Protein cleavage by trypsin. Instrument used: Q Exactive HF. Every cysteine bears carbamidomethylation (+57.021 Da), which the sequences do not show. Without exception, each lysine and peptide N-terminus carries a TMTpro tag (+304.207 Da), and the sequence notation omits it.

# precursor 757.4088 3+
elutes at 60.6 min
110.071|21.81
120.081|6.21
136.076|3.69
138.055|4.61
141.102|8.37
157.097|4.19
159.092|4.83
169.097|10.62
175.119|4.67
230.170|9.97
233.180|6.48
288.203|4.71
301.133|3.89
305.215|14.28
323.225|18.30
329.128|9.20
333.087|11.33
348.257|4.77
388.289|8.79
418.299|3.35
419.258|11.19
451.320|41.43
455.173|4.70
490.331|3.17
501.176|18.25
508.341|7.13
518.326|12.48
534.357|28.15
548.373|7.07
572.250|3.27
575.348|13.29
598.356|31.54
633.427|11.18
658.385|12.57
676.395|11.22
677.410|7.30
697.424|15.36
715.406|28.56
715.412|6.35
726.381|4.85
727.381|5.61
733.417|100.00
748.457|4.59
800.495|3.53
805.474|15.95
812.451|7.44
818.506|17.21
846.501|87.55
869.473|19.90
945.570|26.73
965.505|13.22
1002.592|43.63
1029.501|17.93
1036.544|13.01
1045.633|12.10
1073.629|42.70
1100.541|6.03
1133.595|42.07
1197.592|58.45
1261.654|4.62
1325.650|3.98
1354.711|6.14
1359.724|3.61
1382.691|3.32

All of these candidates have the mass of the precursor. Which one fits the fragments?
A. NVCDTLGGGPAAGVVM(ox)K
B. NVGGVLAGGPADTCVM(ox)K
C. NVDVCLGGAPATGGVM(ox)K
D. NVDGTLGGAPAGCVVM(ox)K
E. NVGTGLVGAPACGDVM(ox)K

It's E: NVGTGLVGAPACGDVM(ox)K. The matched b and y ions number 5 for A, 6 for B, 5 for C, 5 for D and 18 for E.

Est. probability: 0.99
Annotation:
  451.32 y1
  598.36 y2
  697.42 y3
  812.45 y4
  869.47 y5
  1029.50 y6
  1100.54 y7
  1197.59 y8
  1325.65 y10
  419.26 b1
  518.33 b2
  575.35 b3
  676.40 b4
  733.42 b5
  846.50 b6
  945.57 b7
  1002.59 b8
  1073.63 b9
  534.36 y2-CH4SO
  633.43 y3-CH4SO
  748.46 y4-CH4SO
  805.47 y5-CH4SO
  965.51 y6-CH4SO
  1036.54 y7-CH4SO
  1133.60 y8-CH4SO
  1261.65 y10-CH4SO
  658.39 b4-H2O
  715.41 b5-H2O
  490.33 a2
  818.51 a6
  1045.63 a9
  141.10 AP-CO internal
  157.10 VG internal
  169.10 AP internal
  329.13 PAC internal
  333.09 CGD internal
  501.18 PACGD internal
  305.22 whole tag